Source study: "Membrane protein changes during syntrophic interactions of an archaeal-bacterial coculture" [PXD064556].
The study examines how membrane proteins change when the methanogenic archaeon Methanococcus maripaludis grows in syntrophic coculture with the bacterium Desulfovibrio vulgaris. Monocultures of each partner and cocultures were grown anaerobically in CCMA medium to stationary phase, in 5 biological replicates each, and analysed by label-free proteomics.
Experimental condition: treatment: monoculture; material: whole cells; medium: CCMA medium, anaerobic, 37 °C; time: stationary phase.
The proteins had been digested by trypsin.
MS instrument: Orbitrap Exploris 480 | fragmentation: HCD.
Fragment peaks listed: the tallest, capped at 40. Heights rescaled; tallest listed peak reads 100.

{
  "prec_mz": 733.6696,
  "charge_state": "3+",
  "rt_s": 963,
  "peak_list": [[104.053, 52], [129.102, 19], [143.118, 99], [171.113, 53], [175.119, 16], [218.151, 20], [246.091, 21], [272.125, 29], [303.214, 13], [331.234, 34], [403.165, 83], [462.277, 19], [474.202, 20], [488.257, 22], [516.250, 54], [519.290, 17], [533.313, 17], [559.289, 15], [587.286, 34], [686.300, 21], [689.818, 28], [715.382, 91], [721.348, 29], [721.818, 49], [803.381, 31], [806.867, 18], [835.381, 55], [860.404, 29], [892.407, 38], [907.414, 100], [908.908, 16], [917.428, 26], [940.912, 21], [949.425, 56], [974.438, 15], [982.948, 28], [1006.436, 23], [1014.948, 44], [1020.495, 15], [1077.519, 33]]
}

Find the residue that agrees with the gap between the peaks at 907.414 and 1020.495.
The spacing of 113.081 matches leucine or isoleucine (L/I), whose residue mass is 113.084.

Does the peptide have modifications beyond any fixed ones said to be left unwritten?
Yes, oxidation on M10 and oxidation on M11.

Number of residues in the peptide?
It has 21 residues.

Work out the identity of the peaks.
- 175.119: y1
- 303.214: y2
- 519.290: y4
- 721.348: y6
- 907.414: y8
- 1020.495: y9
- 1077.519: y10
- 686.300: y12++
- 721.818: y13++
- 806.867: y15++
- 835.381: y16++
- 892.407: y17++
- 949.425: y18++
- 1014.948: y19++
- 171.113: b2
- 689.818: y13-CH4SO++
- 803.381: y16-CH4SO++
- 860.404: y17-CH4SO++
- 917.428: y18-CH4SO++
- 940.912: y18-NH3++
- 982.948: y19-CH4SO++
- 1006.436: y19-NH3++
- 143.118: a2
- 246.091: MN internal
- 104.053: immonium M

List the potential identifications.
AVMNNGGIAM[Oxidation]M[Oxidation]GIGESDSEKR
Confidence: 99%
Runners-up: -

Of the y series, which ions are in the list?
y1, y2, y4, y6, y8, y9, y10, y12, y13, y15, y16, y17, y18 and y19.

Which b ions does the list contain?
b2.